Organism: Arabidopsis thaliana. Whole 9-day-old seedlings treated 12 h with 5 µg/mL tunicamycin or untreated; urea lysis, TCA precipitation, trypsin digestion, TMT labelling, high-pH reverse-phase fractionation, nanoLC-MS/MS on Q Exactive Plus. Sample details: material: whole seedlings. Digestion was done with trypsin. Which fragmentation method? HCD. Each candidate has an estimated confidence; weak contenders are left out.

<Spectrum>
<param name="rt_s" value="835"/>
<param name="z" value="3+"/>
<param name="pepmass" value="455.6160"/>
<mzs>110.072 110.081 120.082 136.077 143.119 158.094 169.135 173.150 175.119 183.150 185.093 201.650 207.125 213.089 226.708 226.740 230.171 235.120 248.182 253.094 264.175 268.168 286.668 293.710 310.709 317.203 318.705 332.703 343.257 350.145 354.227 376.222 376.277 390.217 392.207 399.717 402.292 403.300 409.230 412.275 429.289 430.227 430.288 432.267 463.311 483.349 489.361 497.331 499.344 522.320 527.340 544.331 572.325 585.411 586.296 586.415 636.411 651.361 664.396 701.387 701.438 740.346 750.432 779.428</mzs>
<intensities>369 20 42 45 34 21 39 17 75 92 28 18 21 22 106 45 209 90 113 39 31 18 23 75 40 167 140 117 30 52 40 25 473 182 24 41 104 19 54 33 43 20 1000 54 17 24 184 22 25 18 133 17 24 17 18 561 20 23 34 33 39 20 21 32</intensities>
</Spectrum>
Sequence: [+229.1629]-SLPHDPIK[+229.1629], probability 90%
Modifications: a TMT 6/10/11-plex tag on the N-terminus and a TMT 6/10/11-plex tag on K8 | Formula: C57[13C]8H107N13[15N]2O16 | Precursor mass error: +2.4 ppm | Explained intensity: 73% | Bond coverage: 7 of 7 | Neutral mass: 1363.826 Da | Residues the ladder does not order: none
Peak assignments: 110.07 imm(H), 185.09 int. DP-CO, 207.13 int. PH-CO, 213.09 int. DP, 230.17 intact tag, 235.12 int. PH, 253.09 int. HD, 293.71 y3^2, 317.20 b1, 332.70 b4^2, 350.15 int. PHD, 376.28 y1, 390.22 b5^2, 402.29 a2, 403.30 a2+i, 412.28 b2-H2O, 430.29 b2, 489.36 y2, 499.34 a3, 527.34 b3, 586.42 y3, 636.41 a4, 664.40 b4, 701.44 y4, 779.43 b5